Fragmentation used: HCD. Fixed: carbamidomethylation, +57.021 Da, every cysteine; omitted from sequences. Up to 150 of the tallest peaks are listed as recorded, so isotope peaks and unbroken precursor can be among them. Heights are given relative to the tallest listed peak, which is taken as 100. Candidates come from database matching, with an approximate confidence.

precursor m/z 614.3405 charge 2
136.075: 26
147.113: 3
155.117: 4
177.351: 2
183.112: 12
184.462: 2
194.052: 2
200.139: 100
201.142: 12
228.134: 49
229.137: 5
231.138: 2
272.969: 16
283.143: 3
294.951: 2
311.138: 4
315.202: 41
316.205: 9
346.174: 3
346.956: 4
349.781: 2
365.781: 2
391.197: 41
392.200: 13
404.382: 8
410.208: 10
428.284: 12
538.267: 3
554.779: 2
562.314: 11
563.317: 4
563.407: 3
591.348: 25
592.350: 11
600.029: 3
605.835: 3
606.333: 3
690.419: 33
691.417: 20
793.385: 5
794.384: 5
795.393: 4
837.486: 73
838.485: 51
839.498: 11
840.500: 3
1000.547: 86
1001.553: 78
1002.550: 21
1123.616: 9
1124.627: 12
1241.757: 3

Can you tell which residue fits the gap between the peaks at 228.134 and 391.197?
Delta = 163.063; match: tyrosine (Y) (residue mass 163.063).

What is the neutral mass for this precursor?
1226.666 Da, where the mass equals 2 times (m/z − 1.00728).

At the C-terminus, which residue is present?
Lysine [K].

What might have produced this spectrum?
NLYFVYLPAK
Reliability: 0.99

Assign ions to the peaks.
Y immonium (136.075); y1 (147.113); a2 (200.139); a2+i (201.142); b2 (228.134); b2+i (229.137); YF-CO internal (283.143); YF internal (311.138); y3 (315.202); y3+i (316.205); b3 (391.197); b3+i (392.200); YFV internal (410.208); y4 (428.284); b4 (538.267); y5 (591.348); y5+i (592.350); y6 (690.419); y6+i (691.417); y7 (837.486); y7+i (838.485); y8 (1000.547); y8+i (1001.553); y8+2i (1002.550)

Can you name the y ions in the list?
y1, y3, y4, y5, y6, y7 and y8.

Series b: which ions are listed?
b2, b3 and b4.

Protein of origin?
Mechanosensitive cation channel TMEM63A (TMEM63A, O94886), residues 649 to 658.

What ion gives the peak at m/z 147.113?
Ion: y1. m/z: 147.113. Corresponds to the last residue (K), charge 1+.